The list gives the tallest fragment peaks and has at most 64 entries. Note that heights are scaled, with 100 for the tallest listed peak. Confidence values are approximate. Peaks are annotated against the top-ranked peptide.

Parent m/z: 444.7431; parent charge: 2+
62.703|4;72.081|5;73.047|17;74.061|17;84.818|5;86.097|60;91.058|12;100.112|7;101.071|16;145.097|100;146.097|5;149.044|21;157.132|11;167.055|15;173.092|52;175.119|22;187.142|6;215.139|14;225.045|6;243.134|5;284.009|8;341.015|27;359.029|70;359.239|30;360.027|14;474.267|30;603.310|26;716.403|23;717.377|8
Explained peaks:
| m/z | ion |
|---|---|
| 74.061 | a1 |
| 86.097 | imm L/I |
| 145.097 | a2 |
| 173.092 | b2 |
| 175.119 | y1 |
| 215.139 | int(LE-28) |
| 243.134 | int(LE) |
| 359.239 | y3 |
| 474.267 | y4 |
| 603.310 | y5 |
Possible peptides:
- TALEDALR: almost certain, 99%
Modifications: none
Share of listed intensity explained: 56%
Cleavages seen: 5 of 7
Organism: Streptococcus pneumoniae

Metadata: The study's record names Streptococcus pneumoniae TIGR4 and Streptococcus pneumoniae D39. The sample: strain: D39; genotype: wild type; material: cell lysate; extract: size-exclusion fractions 4-5, >10 kDa, SDS-PAGE band. For digestion, trypsin was used. Acquisition details: instrument Q Exactive HF, fragmentation HCD.